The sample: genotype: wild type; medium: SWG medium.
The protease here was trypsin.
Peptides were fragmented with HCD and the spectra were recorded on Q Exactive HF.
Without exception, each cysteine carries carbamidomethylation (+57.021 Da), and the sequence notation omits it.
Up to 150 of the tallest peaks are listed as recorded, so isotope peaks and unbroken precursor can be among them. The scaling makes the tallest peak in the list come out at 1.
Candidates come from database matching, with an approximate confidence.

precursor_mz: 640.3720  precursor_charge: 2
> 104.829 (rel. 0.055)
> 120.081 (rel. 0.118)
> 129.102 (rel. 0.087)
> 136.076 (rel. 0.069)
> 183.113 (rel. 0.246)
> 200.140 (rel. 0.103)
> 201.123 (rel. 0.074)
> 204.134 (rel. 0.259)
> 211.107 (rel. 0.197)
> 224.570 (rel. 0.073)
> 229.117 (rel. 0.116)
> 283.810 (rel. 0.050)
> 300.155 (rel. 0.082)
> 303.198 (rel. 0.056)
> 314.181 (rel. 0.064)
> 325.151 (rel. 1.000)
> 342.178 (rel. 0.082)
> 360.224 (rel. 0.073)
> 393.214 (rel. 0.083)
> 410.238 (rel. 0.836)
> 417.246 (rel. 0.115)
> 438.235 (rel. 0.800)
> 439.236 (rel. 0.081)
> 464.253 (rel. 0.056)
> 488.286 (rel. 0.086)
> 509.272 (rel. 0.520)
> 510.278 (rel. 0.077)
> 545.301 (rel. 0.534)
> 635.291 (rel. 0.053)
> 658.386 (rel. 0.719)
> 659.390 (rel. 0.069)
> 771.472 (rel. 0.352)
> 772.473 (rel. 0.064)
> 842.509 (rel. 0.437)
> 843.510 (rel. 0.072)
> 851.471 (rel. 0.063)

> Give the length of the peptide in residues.
14 residues in total.

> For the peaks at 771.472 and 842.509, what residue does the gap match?
Peak-to-peak difference 71.037; matches alanine (A), residue mass 71.037.

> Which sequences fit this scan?
(-17.03)-QVNIAIIGAGGVGK
Reliability: 99%
Alternatives: none in contention

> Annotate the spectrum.
325.15 [b3] | 410.24 [a4] | 438.24 [b4] | 658.39 [y8] | 545.30 [y7] | 509.27 [b5] | 842.51 [y10] | 771.47 [y9] | 204.13 [y2] | 183.11 [a2] | 211.11 [b2] | 417.25 [y5] | 129.10 [y1-H2O] | 488.29 [y6] | 439.24 [b4 iso1] | 510.28 [b5 iso1] | 360.22 [y4] | 843.51 [y10 iso1] | 659.39 [y8 iso1] | 772.47 [y9 iso1]

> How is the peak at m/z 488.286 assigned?
m/z 488.286 = y6; the last 6 residues (AGGVGK), charge 1+.

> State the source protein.
Homoserine dehydrogenase (SMACR_06351, A0A8S8ZYU5), residues 6 to 19.

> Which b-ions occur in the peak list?
b2, b3, b4 and b5.

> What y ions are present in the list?
y2, y4, y5, y6, y7, y8, y9 and y10.